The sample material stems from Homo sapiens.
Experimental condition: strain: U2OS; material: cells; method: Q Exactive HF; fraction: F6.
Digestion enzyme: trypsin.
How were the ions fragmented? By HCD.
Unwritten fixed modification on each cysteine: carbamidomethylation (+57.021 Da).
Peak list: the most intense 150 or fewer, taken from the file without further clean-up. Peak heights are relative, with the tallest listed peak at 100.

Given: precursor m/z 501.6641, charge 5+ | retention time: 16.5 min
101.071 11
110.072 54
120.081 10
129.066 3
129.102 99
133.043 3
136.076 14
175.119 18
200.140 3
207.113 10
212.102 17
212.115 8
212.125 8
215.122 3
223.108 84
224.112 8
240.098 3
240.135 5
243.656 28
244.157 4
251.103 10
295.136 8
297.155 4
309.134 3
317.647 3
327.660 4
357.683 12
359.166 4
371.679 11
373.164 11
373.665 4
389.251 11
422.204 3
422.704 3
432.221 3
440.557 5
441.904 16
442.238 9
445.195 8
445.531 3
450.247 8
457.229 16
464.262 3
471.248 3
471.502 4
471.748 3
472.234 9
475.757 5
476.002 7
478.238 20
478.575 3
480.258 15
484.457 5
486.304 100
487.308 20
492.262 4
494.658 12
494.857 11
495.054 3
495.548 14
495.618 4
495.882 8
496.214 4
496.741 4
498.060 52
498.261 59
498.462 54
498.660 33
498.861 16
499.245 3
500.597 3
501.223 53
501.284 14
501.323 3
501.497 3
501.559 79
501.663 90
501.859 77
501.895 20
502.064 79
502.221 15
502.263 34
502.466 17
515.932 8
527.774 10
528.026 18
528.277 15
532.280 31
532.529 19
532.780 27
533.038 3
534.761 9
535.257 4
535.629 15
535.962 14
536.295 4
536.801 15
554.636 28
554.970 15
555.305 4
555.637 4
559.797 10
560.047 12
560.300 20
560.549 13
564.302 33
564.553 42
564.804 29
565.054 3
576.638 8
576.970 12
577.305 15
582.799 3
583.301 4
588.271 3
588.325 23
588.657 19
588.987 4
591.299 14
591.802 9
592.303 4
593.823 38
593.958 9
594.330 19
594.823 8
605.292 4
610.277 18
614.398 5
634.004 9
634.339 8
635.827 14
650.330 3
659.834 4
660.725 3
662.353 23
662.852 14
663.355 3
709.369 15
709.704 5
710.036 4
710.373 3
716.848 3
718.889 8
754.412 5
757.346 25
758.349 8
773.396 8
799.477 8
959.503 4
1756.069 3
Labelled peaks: 175.12 = y1; 389.25 = y3; 486.30 = y4; 243.66 = y4^2; 614.40 = y5; 799.48 = y7; 959.50 = y8; 480.26 = y8^2; 536.80 = y9^2; 593.82 = y10^2; 662.35 = y11^2; 441.90 = y11^3; 718.89 = y12^2; 754.41 = y13^2; 535.63 = y14^3; 554.64 = y15^3; 634.00 = y17^3; 709.37 = y19^3; 251.10 = b2; 605.29 = b5; 371.68 = b6^2; 422.20 = b7^2; 499.25 = b9^2; 534.76 = b10^2; 591.30 = b11^2; 659.83 = b12^2; 716.85 = b13^2; 478.24 = b13^3; 773.40 = b14^2; 515.93 = b14^3; 588.27 = b5-NH3; 223.11 = a2; 498.06 = prec-H2O^5; 498.26 = prec-NH3^5; 501.66 = prec^5; 101.07 = Imm-Q; 110.07 = Imm-H; 133.04 = Imm-C(cam); 136.08 = Imm-Y; 224.11 = a2+i; 244.16 = y4^2+i; 422.70 = b7^2+i; 442.24 = y11^3+i; 478.58 = b13^3+i; 487.31 = y4+i; 498.46 = prec-NH3^5+i; 498.66 = prec-NH3^5+2i; 498.86 = prec-NH3^5+3i; 501.86 = prec^5+i; 502.06 = prec^5+2i; 502.26 = prec^5+3i; 535.96 = y14^3+i; 536.30 = y14^3+2i; 554.97 = y15^3+i; 555.31 = y15^3+2i; 555.64 = y15^3+3i; 591.80 = b11^2+i; 592.30 = b11^2+2i; 594.33 = y10^2+i; 634.34 = y17^3+i; 662.85 = y11^2+i; 663.36 = y11^2+2i; 709.70 = y19^3+i; 710.04 = y19^3+2i; 710.37 = y19^3+3i
Interpretation: SYKPEHTGPALHNLCGQKPTIR
Chance of being right: 99%
Also possible: none
Mods: only the fixed ones
Molecular formula: C109H174N34O32S
Precursor mass error: +3.5 ppm
Intensity explained: 55%
Protein match: Highly divergent homeobox (HDX, Q7Z353)
Position in protein: 230-251
Organism: Homo sapiens
Precursor neutral mass: 2503.284 Da
Likely co-fragmented peptide: RYHCQFCFQR (3+, m/z 501.23): 450.25 = y3; 457.23 = b3; 610.28 = y4; 757.35 = y5